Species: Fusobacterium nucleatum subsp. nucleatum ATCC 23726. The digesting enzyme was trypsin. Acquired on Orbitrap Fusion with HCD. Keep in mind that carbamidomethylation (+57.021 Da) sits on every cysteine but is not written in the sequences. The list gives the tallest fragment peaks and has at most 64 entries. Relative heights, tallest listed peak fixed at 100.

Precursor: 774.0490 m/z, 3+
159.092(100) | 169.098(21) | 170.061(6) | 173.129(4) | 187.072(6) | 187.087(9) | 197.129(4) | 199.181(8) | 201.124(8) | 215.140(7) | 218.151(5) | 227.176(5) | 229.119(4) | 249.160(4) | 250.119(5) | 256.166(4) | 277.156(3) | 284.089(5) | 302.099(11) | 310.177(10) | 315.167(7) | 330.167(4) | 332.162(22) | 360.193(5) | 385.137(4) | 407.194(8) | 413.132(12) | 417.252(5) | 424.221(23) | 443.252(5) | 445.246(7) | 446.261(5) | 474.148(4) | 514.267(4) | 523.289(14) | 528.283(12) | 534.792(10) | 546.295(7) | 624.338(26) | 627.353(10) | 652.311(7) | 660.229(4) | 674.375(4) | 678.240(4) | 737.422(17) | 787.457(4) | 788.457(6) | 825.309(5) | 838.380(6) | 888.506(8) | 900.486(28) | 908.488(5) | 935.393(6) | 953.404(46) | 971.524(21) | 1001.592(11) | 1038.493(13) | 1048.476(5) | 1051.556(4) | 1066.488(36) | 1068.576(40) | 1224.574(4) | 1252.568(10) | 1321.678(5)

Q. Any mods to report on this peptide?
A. No modification to report.

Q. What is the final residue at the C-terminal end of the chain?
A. Lysine [K].

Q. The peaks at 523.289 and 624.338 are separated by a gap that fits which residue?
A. A gap of 101.049 fits threonine (T), residue mass 101.048.

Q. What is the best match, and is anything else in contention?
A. KFGFGDGEDIWPAYLTVNYK [almost certain]

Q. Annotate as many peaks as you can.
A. 159.092 -> immonium W; 169.098 -> PA internal; 173.129 -> TV-CO internal; 187.072 -> GE internal; 197.129 -> LT-H2O internal; 201.124 -> TV internal; 215.140 -> LT internal; 229.119 -> DI internal; 249.160 -> YL-CO internal; 277.156 -> YL internal; 284.089 -> DGE-H2O internal; 302.099 -> DGE internal; 310.177 -> y(2); 315.167 -> TVN internal; 332.162 -> PAY internal; 407.194 -> y(3)-NH3; 424.221 -> y(3); 445.246 -> PAYL internal; 523.289 -> y(4); 534.792 -> y(9) 2+; 546.295 -> PAYLT internal; 624.338 -> y(5); 652.311 -> b(6); 737.422 -> y(6); 838.380 -> b(8); 900.486 -> y(7); 935.393 -> b(9)-H2O; 953.404 -> b(9); 971.524 -> y(8); 1038.493 -> a(10); 1048.476 -> b(10)-H2O; 1051.556 -> y(9)-NH3; 1066.488 -> b(10); 1068.576 -> y(9); 1224.574 -> a(11); 1252.568 -> b(11)

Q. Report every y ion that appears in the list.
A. y2, y3, y4, y5, y6, y7, y8 and y9.

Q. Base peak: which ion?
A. m/z: 159.092 | Ion: immonium W | Description: the immonium ion of tryptophan